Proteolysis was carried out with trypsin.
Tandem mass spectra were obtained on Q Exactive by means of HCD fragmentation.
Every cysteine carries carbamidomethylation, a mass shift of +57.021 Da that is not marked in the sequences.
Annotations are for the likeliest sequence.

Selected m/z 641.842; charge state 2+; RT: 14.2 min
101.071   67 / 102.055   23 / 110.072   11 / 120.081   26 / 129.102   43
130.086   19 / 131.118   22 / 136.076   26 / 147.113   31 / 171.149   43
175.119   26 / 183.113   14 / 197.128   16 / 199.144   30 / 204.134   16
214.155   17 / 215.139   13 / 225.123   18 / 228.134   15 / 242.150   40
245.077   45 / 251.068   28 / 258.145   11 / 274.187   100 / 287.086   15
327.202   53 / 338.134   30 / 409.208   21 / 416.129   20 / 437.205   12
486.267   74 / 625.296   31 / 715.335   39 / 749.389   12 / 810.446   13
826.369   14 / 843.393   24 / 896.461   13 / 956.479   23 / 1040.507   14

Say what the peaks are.
175.119: y1 +R; 274.187: y2 +V; 486.267: y4 +PD; 715.335: y7 +GGD; 843.393: y8 +Q; 956.479: y9 +L; 199.144: b2 +VV; 327.202: b3 +Q; 826.369: y8-NH3; 171.149: a2; 101.071: imm Q

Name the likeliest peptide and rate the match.
VVQLQGGDPDVR, probability 99%